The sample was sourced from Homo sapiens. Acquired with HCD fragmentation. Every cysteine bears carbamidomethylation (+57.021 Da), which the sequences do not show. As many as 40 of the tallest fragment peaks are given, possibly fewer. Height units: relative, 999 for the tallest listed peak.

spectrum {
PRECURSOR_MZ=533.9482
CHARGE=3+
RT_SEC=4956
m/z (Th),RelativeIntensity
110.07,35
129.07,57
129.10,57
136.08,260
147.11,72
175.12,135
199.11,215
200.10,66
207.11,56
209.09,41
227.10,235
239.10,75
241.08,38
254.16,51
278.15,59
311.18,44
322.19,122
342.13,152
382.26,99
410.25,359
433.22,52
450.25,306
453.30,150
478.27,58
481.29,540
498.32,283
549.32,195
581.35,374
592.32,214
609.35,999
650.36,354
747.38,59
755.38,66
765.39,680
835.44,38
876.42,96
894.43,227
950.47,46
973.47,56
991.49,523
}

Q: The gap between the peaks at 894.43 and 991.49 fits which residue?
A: Subtraction gives 97.06, which matches the residue mass of proline (P) (97.05).

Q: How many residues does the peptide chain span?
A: Residues: 14.

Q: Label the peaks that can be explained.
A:
| m/z | ion |
|---|---|
| 175.12 | y1 |
| 322.19 | y2 |
| 450.25 | y3 |
| 549.32 | y4 |
| 650.36 | y5 |
| 765.39 | y6 |
| 894.43 | y7 |
| 991.49 | y8 |
| 254.16 | b2 |
| 311.18 | b3 |
| 410.25 | b4 |
| 481.29 | b5 |
| 609.35 | b6 |
| 835.44 | b8 |
| 950.47 | b9 |
| 433.22 | y3-NH3 |
| 747.38 | y6-H2O |
| 876.42 | y7-H2O |
| 973.47 | y8-H2O |
| 592.32 | b6-NH3 |
| 382.26 | a4 |
| 453.30 | a5 |
| 581.35 | a6 |
| 199.11 | int PE-CO |
| 200.10 | int AQ |
| 209.09 | int PE-H2O |
| 227.10 | int PE |
| 342.13 | int PED |

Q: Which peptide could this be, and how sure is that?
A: {"RPGVAQPEDTVQFR": 0.99}

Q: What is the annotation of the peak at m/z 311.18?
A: m/z 311.18: b3, the first 3 residues (RPG), charge 1+.